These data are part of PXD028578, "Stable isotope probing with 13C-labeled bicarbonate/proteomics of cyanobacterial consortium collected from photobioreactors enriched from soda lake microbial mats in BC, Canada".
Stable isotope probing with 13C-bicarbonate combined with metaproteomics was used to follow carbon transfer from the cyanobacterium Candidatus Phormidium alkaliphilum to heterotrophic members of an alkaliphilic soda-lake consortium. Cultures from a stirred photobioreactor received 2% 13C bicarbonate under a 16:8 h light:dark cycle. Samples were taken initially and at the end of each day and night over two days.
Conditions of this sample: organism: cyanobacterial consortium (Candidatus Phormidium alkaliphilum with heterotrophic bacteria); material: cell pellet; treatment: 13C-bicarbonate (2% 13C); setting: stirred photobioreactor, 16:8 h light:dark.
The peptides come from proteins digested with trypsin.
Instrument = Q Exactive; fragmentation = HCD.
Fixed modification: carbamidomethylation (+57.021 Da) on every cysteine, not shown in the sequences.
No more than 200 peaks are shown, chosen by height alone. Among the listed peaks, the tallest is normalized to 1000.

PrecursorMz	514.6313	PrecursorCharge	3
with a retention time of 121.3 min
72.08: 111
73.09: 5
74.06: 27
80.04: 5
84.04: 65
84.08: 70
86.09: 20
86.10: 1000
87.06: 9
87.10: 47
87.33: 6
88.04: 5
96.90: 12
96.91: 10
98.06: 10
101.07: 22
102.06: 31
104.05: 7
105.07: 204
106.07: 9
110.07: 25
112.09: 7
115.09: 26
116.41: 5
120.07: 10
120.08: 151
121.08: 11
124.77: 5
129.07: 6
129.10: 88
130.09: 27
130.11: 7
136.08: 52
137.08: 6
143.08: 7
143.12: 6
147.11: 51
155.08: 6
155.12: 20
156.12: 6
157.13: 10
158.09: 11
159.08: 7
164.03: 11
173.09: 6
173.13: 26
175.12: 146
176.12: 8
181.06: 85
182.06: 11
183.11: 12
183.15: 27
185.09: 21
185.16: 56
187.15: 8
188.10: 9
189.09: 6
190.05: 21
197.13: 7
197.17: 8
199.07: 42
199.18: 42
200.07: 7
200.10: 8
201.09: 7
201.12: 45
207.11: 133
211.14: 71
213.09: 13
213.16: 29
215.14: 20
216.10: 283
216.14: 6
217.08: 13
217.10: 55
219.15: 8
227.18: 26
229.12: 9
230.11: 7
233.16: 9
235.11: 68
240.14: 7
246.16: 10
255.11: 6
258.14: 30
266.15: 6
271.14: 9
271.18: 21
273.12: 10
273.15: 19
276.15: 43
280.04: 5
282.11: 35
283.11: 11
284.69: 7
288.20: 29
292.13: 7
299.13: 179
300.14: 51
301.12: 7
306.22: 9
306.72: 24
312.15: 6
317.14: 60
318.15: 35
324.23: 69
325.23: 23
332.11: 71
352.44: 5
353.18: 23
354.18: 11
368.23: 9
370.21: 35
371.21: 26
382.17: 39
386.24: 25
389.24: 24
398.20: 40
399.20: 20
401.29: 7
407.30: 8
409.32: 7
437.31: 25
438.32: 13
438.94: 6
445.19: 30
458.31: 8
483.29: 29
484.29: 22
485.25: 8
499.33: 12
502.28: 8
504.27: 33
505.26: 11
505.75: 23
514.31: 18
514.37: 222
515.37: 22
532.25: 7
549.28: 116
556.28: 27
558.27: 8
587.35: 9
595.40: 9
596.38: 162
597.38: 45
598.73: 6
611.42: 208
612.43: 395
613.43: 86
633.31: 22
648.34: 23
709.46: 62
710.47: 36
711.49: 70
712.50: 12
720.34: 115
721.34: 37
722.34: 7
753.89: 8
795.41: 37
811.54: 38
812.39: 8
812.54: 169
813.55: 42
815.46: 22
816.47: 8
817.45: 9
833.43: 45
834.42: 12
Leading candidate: SGKPLLIISEDIEK
Assignment confidence: confident
Precursor error: +0.5 ppm; Matched intensity: 35%; Neutral mass: 1540.872 Da
Matched peaks: 74.06 -> y1²⁺, 84.04 -> E-H2O immonium, 84.08 -> K-NH3 immonium, 86.10 -> L/I immonium, 87.10 -> L/I immonium isotope, 88.04 -> D immonium, 102.06 -> E immonium, 129.10 -> y1-H2O, 130.09 -> y1-NH3, 130.11 -> y1-H2O isotope, 147.11 -> y1, 258.14 -> y2-H2O, 273.15 -> b3, 276.15 -> y2, 324.23 -> internal-PLL, 325.23 -> internal-PLL isotope, 332.11 -> internal-SED, 353.18 -> b4-NH3, 354.18 -> b4-NH3 isotope, 370.21 -> b4, 389.24 -> y3, 437.31 -> internal-PLLI, 438.32 -> internal-PLLI isotope, 445.19 -> internal-ISED, 483.29 -> b5, 504.27 -> y4, 596.38 -> b6, 597.38 -> b6 isotope, 633.31 -> y5, 709.46 -> b7, 710.47 -> b7 isotope, 720.34 -> y6, 721.34 -> y6 isotope, 722.34 -> y6 2nd isotope, 833.43 -> y7, 834.42 -> y7 isotope
Likely interfering peptide: SFFVPYNR/2 at m/z 515.26, with 175.12 -> y1, 235.11 -> b2, 382.17 -> b3, 549.28 -> y4, 648.34 -> y5, 795.41 -> y6